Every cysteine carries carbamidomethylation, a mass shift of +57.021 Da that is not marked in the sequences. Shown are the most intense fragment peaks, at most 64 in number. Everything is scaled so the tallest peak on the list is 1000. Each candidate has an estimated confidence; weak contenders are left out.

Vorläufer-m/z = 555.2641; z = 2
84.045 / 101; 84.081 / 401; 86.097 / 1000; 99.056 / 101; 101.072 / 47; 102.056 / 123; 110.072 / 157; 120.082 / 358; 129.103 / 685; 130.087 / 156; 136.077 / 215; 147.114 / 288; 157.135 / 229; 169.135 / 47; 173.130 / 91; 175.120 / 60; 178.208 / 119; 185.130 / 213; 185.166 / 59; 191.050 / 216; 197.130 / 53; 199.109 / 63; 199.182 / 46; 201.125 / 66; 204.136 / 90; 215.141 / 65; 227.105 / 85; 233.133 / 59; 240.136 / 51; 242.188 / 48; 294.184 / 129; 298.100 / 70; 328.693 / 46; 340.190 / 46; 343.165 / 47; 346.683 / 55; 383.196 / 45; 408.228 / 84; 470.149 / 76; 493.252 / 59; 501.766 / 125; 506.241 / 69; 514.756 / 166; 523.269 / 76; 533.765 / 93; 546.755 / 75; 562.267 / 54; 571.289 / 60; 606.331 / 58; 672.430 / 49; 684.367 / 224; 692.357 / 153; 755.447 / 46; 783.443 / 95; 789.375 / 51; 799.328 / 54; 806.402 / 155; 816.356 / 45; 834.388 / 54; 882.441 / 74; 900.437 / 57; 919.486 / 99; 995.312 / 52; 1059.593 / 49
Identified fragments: y1 at 147.114, y2 at 294.184, y3 at 408.228, y5 at 692.357, y5++ at 346.683, y6 at 806.402, y7 at 919.486, y1-H2O at 129.103, y1-NH3 at 130.087, y6-NH3 at 789.375, immonium K-NH3 at 84.081, immonium L/I at 86.097, immonium H at 110.072, immonium F at 120.082
What it could be:
1. [Acetyl]-M[Oxidation]LNHFNFK via the M+1 peak: 90%
Bonds covered: 6 of 7; Residues the ladder does not order: H4-F5

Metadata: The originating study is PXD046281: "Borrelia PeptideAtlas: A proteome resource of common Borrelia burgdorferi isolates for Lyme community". Organism of origin: Borreliella burgdorferi. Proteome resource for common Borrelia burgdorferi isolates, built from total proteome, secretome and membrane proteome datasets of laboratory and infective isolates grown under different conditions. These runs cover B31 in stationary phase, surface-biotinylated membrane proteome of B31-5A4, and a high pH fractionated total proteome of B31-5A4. The sample: run type: fraction series; strain: B31-5A4; extract: total proteome, high pH reversed-phase fractionation; fraction: fraction 7.